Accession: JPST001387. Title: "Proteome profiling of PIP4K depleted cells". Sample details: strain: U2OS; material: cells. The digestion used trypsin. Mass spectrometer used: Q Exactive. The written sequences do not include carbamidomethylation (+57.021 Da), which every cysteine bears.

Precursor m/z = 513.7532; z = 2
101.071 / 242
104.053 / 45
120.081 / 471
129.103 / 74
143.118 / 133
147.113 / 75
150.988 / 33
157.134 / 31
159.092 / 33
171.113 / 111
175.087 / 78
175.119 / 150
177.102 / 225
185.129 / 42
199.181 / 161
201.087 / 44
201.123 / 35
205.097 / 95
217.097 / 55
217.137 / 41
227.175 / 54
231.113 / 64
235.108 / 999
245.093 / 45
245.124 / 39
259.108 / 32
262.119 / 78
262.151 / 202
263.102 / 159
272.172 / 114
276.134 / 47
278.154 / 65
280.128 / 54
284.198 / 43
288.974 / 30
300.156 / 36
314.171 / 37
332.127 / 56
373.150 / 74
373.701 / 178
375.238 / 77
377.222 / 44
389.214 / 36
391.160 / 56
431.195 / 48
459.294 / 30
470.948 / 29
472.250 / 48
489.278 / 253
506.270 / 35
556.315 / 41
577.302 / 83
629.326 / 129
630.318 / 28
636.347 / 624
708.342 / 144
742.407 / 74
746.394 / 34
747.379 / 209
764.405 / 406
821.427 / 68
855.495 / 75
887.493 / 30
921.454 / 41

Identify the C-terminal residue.
R = arginine.

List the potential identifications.
DFQFNISR (confidence 0.99)

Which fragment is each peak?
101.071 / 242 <Imm-Q>
104.053 / 45 <none>
120.081 / 471 <Imm-F>
129.103 / 74 <none>
143.118 / 133 <none>
147.113 / 75 <none>
150.988 / 33 <none>
157.134 / 31 <none>
159.092 / 33 <none>
171.113 / 111 <none>
175.087 / 78 <none>
175.119 / 150 <y1>
177.102 / 225 <none>
185.129 / 42 <none>
199.181 / 161 <none>
201.087 / 44 <none>
201.123 / 35 <int. IS>
205.097 / 95 <none>
217.097 / 55 <none>
217.137 / 41 <none>
227.175 / 54 <none>
231.113 / 64 <none>
235.108 / 999 <a2>
245.093 / 45 <b2-H2O>
245.124 / 39 <y2-NH3>
259.108 / 32 <none>
262.119 / 78 <int. FN>
262.151 / 202 <y2>
263.102 / 159 <b2>
272.172 / 114 <none>
276.134 / 47 <int. FQ>
278.154 / 65 <none>
280.128 / 54 <none>
284.198 / 43 <none>
288.974 / 30 <none>
300.156 / 36 <none>
314.171 / 37 <none>
332.127 / 56 <none>
373.150 / 74 <b3-H2O>
373.701 / 178 <y6-H2O++>
375.238 / 77 <y3>
377.222 / 44 <none>
389.214 / 36 <none>
391.160 / 56 <b3>
431.195 / 48 <none>
459.294 / 30 <none>
470.948 / 29 <none>
472.250 / 48 <y4-NH3>
489.278 / 253 <y4>
506.270 / 35 <none>
556.315 / 41 <none>
577.302 / 83 <none>
629.326 / 129 <none>
630.318 / 28 <none>
636.347 / 624 <y5>
708.342 / 144 <none>
742.407 / 74 <none>
746.394 / 34 <y6-H2O>
747.379 / 209 <y6-NH3>
764.405 / 406 <y6>
821.427 / 68 <none>
855.495 / 75 <none>
887.493 / 30 <none>
921.454 / 41 <none>

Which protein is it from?
Beta-galactosidase (lacZ, P00722, Escherichia coli), residues 955 to 962.

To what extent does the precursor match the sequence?
The deviation from the calculated m/z of 513.7538 is -1.2 ppm.

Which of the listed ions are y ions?
y1, y2, y3, y4, y5 and y6.

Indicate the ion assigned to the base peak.
At m/z 235.108 the ion is a2, which denotes the first 2 residues (DF), charge 1+, minus CO.